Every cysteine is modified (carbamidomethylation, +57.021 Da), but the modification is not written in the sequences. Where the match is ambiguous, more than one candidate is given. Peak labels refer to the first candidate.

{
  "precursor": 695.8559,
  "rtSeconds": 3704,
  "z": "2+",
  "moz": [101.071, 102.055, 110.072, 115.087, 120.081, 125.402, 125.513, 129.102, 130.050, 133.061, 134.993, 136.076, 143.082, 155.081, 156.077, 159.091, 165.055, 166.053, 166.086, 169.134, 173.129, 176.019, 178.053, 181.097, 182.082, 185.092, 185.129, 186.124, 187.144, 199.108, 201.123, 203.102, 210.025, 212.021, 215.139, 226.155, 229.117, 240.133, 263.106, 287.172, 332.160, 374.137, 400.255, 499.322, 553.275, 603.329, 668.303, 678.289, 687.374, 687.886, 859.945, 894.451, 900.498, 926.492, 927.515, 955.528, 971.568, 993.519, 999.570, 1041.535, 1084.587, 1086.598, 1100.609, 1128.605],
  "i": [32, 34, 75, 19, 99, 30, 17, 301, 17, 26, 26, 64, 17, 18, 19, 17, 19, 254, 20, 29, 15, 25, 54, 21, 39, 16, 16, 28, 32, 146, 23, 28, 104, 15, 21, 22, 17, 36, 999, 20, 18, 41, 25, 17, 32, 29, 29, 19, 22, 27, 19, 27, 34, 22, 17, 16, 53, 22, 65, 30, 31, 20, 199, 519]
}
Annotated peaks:
imm. E	102.055
imm. F	120.081
y_1	166.053
int(VT-CO)	173.129
b_2-H2O	185.092
y_2-CH4SO	199.108
int(VT)	201.123
b_2	203.102
int(VE)	229.117
y_2	263.106
b_3-H2O	332.160
y_3-H2O	374.137
b_5	603.329
b_8	900.498
y_8-H2O	926.492
a_9	971.568
b_9	999.570
y_9	1041.535
a_10	1100.609
b_10	1128.605
Best hit: TTFPRPVTVEPM[+15.9949]
Probability correct: 0.99
Modified residues: oxidation on M12
Formula: C62H99N15O19S
Precursor error: +0.7 ppm
Share of listed intensity explained: 64%
From protein: Non-POU domain-containing octamer-binding protein (NONO, Q15233)
Protein's organism: Homo sapiens
Neutral mass: 1389.697 Da
Cleavage: one end was not made by the enzyme

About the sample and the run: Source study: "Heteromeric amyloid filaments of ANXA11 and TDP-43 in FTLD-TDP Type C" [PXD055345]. The biological material was derived from Homo sapiens. Sample details: material: prefrontal cortex, sarkosyl-insoluble filament extract; clinical group: FTLD-TDP type C; extract: sarkosyl-insoluble, chymotrypsin digest; fraction: 3. Proteins were cut into peptides with chymotrypsin. Fragmentation: HCD; instrument: Q Exactive Plus.